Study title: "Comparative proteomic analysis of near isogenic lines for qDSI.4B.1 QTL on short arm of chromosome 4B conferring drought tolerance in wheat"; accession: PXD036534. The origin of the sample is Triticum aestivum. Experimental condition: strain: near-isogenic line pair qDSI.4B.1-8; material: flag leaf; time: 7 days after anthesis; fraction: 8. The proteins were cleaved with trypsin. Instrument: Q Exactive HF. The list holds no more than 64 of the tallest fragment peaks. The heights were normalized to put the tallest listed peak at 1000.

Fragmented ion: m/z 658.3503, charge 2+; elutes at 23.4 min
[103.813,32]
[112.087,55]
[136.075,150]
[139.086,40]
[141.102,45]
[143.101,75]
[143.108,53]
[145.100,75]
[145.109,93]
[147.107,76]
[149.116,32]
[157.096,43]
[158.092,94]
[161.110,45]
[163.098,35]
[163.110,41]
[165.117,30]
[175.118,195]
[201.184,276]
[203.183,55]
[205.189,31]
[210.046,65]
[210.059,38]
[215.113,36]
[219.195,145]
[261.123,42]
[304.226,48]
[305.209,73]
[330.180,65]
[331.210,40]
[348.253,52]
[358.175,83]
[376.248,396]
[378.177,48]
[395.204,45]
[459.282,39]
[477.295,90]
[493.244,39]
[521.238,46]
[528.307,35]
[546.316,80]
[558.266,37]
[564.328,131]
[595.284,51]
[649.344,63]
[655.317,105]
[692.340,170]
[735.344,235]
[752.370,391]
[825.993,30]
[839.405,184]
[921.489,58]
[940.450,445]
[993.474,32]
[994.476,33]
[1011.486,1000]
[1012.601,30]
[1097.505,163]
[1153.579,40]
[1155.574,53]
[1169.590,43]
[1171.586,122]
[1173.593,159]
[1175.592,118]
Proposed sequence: (itraq8)-ATSPPYYGR
Certainty: near certain
Molecular formula: C53[13C]7H90N15[15N]O17
Calculated mass: 1314.6875 Da
Explained intensity: 47%
Bonds covered: 7 of 8
Neutral mass: 1314.686 Da
Peak labels: 175.118 [y1], 395.204 [y3], 558.266 [y4], 655.317 [y5], 752.370 [y6], 839.405 [y7], 940.450 [y8], 376.248 [b1], 477.295 [b2], 564.328 [b3], 921.489 [b6], 158.092 [y1-17], 215.113 [y2-17], 378.177 [y3-17], 735.344 [y6-17], 459.282 [b2-18], 546.316 [b3-18], 348.253 [a1], 649.344 [prec-18^2], 261.123 [internal-PY], 358.175 [internal-PPY], 521.238 [internal-PPYY], 112.087 [imm(R-17)], 136.075 [imm(Y)], 305.209 [tag ion]